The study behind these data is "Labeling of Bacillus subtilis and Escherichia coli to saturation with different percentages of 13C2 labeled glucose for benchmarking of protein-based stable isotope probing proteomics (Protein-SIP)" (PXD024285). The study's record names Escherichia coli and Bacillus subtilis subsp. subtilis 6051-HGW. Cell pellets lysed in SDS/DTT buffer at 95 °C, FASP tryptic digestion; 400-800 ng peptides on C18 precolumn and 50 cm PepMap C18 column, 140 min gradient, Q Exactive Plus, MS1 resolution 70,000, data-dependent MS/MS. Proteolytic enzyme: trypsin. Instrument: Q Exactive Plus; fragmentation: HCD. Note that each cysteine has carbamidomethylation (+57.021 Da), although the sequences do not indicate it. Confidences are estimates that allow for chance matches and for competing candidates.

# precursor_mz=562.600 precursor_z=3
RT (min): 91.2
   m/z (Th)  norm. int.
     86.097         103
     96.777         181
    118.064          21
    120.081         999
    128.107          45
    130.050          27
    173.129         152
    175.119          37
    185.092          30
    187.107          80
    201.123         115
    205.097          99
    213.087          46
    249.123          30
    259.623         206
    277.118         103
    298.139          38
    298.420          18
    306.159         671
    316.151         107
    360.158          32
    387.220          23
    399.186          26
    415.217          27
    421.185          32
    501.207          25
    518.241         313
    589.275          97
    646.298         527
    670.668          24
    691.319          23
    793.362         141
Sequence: VTDVFETTFGAPDMR
Probability: 0.99
Other possibilities: none found
Modifications: none | Intensity explained: 86% | Cleavages seen: 10 of 14 | Species: Bacillus subtilis | Measured neutral mass: 1684.778 Da | Order not fixed by the main ion series: V1-T2, F5-T8
Fragment assignments:
120.081 imm(F)
173.129 a2
175.119 y1
185.092 int PD-CO
201.123 b2
205.097 int FG
213.087 int PD
249.123 int TF
259.623 y4++
277.118 int FE
298.139 b3-H2O
306.159 y2
316.151 b3
415.217 b4
421.185 y3
501.207 y4-NH3
518.241 y4
589.275 y5
646.298 y6
793.362 y7